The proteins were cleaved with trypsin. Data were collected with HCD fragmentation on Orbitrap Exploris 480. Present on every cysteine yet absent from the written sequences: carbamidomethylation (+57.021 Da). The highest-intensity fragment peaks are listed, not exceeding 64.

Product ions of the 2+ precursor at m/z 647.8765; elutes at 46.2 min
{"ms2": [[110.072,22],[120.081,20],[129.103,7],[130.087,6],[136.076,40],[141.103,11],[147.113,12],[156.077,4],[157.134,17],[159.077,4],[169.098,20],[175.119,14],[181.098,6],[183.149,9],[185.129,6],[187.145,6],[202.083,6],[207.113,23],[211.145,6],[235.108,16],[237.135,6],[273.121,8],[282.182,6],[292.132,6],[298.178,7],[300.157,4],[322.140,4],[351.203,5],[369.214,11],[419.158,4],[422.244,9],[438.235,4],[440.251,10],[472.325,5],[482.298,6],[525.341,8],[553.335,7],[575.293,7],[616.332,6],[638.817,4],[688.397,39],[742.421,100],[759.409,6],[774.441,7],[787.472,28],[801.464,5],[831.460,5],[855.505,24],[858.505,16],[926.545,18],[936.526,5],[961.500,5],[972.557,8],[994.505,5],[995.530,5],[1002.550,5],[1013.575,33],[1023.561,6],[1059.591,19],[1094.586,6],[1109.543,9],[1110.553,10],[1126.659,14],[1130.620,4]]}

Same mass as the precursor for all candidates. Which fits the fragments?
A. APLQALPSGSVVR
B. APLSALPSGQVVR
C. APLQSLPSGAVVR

B, namely APLSALPSGQVVR.

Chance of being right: 0.99
Peak annotations: 742.421 (y7); 1013.575 (y10); 855.505 (y8); 169.098 (b2); 926.545 (y9); 1126.659 (y11); 175.119 (y1); 141.103 (a2); 369.214 (b4); 440.251 (b5); 422.244 (b5-H2O); 525.341 (a6); 273.121 (int(SGQ)); 298.178 (int(PLS)); 553.335 (b6); 282.182 (b3); 482.298 (int(PLSAL)); 351.203 (b4-H2O)